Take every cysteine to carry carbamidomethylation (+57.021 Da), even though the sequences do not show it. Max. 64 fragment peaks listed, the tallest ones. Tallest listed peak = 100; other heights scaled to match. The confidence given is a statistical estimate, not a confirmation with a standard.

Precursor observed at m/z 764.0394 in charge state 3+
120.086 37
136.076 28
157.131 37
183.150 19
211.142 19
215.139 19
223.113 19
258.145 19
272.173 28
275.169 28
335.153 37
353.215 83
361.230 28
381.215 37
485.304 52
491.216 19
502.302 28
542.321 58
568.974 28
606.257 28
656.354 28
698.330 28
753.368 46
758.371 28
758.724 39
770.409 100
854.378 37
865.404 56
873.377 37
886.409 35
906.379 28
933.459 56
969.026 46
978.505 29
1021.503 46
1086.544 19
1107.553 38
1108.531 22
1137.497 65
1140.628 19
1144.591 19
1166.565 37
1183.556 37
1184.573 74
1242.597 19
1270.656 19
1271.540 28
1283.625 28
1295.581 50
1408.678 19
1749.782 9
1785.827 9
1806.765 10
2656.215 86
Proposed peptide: AIGFIDTM(+15.99)IEYSYNNGPIQK
How sure: 90%
PTMs: oxidation on M8 | Formula: C103H156N24O33S | Precursor mass error: -1.0 ppm | Measured neutral mass: 2289.096 Da | Order not fixed by the main ion series: A1-I5, D6-M8, Y11-S12, P17-I18, Q19-K20
Labelled peaks: 136.076 [immonium Y], 157.131 [a(2)], 258.145 [y(2)-NH3], 275.169 [y(2)], 485.304 [y(4)], 491.216 [int. TM(+15.99)IE], 502.302 [b(5)], 542.321 [y(5)], 753.368 [y(7)-NH3], 758.371 [precursor-NH3³⁺], 770.409 [y(7)], 865.404 [b(8)], 886.409 [y(15)-NH3²⁺], 933.459 [y(8)], 978.505 [b(9)], 1107.553 [b(10)], 1166.565 [y(10)-NH3], 1183.556 [y(10)], 1295.581 [y(11)-NH3], 1408.678 [y(12)-NH3]

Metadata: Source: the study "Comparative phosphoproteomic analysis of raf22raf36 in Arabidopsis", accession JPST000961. The sample under study is from Arabidopsis thaliana. The study examines how the Raf-like kinases Raf36 and Raf22, which act downstream of SnRK2 kinases, shape abscisic acid (ABA) signalling in Arabidopsis. Phosphoproteomes of wild-type and raf22raf36-1 double mutant plants were compared to find proteins phosphorylated downstream of these kinases. enzyme=trypsin. Run on TripleTOF 5600.